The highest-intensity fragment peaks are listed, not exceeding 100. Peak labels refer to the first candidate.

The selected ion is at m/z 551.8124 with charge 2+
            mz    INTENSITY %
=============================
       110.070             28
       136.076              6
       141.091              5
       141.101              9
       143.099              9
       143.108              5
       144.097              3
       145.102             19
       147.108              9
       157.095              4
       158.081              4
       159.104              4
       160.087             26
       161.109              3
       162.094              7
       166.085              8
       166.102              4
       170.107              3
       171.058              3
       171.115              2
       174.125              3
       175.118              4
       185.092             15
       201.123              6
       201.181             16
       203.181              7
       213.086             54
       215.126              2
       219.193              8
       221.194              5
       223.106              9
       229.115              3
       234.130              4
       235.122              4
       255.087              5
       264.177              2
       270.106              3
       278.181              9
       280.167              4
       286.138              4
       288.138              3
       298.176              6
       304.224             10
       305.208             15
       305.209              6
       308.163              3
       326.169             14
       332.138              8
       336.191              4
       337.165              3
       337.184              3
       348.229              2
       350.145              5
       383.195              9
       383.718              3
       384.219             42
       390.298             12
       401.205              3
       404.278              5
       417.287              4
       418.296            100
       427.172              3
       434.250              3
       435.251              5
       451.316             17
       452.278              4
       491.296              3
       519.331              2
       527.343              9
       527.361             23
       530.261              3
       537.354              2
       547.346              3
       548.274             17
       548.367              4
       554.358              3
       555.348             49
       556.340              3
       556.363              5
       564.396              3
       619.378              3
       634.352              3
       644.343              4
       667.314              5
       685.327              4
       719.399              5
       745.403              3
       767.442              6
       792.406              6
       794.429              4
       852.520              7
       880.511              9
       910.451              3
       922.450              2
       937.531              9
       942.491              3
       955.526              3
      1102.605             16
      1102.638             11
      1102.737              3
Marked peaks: {"immonium H": 110.070, "y1": 166.085, "y2": 223.106, "internal DLG": 286.138, "cleaved tag": 305.209, "internal PDL": 326.169, "y3": 336.191, "internal HPD": 350.145, "b4++": 384.219, "a1": 390.298, "b1": 418.296, "a2": 527.361, "y5-H2O": 530.261, "y5": 548.274, "b2": 555.348, "y6-H2O": 667.314, "y6": 685.327, "b4": 767.442, "a5": 852.520, "b5": 880.511, "b6": 937.531}
Plausible peptides:
- (+304.21)-LHPDLGF 90%
Mods: an iTRAQ 8-plex tag on the N-terminus; Elemental formula: C45[13C]7H79N12[15N]O13; Error: -2.1 ppm; Explained intensity: 42%; Bond coverage: 5 of 6; Taxon: Mus musculus; Order taken from the database: P3-D4

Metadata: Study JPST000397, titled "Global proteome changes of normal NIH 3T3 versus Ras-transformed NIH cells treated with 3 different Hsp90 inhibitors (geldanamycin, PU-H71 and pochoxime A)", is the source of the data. Organism: Mus musculus. Conditions of this sample: material: cultured fibroblast cells; time: 24 h treatment; medium: DMEM with 10% fetal bovine serum; mixed in run: normal NIH-3T3 and Ras-transformed NIH-3T3 cells treated with vehicle (DMSO), geldanamycin, PU-H71 or pochoxime A. Digestion of the proteins employed trypsin. Instrument used: TripleTOF 5600.